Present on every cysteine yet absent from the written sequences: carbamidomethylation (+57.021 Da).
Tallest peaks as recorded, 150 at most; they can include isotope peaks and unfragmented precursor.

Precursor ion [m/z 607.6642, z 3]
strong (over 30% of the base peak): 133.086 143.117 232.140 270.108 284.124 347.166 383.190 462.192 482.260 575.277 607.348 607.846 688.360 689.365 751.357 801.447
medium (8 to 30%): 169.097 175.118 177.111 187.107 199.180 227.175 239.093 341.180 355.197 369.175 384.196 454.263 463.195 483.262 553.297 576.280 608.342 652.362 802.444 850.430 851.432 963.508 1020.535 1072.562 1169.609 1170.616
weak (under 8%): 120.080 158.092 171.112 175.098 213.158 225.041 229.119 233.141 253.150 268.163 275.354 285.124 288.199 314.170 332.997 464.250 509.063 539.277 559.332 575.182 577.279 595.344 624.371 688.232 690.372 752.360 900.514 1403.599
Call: GLPADVVPGDVLLLDDGR
Chance of being right: 99%
Monoisotopic mass: 1819.9680 Da; Intensity explained: 71%; Bond coverage: 13 of 17; Neutral mass: 1819.971 Da
Assigned peaks: 143.12: a2+, 158.09: y1-NH3+, 169.10: PA internal, 171.11: b2+, 175.12: y1+, 199.18: LL-CO internal, 213.16: VL internal, 227.18: LL internal, 229.12: LD internal, 232.14: y2+, 233.14: y2+ isotope, 268.16: b3+, 270.11: PGD internal, 284.12: PAD internal, 285.12: PAD internal isotope, 314.17: DVV internal, 347.17: y3+, 369.18: VPGD internal, 383.19: PADV internal, 384.20: PADV internal isotope, 462.19: y4+, 463.20: y4+ isotope, 482.26: PADVV internal, 483.26: PADVV internal isotope, 553.30: b6+, 575.28: y5+, 576.28: y5+ isotope, 577.28: y5+ 2nd isotope, 595.34: PGDVLL internal, 624.37: a7+, 652.36: b7+, 688.36: y6+, 689.37: y6+ isotope, 690.37: y6+ 2nd isotope, 801.45: y7+, 802.44: y7+ isotope, 900.51: y8+, 1020.54: b11+, 1072.56: y10+, 1169.61: y11+, 1170.62: y11+ isotope

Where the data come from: The digest was prepared with trypsin. Acquired on Q Exactive with HCD.